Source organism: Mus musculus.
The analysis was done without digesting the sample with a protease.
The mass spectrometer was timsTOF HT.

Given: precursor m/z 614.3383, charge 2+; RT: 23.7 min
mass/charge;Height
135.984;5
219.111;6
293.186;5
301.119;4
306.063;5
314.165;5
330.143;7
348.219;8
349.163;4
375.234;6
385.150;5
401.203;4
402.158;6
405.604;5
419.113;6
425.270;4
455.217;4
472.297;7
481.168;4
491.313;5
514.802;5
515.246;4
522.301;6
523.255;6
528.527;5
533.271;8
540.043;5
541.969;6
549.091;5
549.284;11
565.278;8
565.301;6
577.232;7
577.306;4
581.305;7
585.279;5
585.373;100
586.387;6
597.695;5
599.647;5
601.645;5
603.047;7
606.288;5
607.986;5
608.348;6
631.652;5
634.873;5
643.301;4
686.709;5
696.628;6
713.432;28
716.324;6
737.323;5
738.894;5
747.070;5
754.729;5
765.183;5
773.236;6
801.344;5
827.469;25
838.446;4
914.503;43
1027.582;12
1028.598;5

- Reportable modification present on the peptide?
  Negative.

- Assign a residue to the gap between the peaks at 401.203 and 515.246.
  The two peaks differ by 114.043; this matches asparagine (N), residue mass 114.043.

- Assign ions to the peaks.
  {"375.234": "y(3)+", "585.373": "y(5)+", "293.186": "y(5)++", "713.432": "y(6)+", "827.469": "y(7)+", "914.503": "y(8)+", "1027.582": "y(9)+", "401.203": "b(4)+", "515.246": "b(5)+", "643.301": "b(6)+", "348.219": "y(6)-H2O++", "330.143": "SNQ internal"}

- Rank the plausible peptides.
  AEISNQPLSRL - confident, 99%

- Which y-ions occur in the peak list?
  y3, y5, y6, y7, y8 and y9.

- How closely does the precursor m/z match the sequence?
  The calculated value is m/z 614.3382, and the resulting error is +0.1 ppm.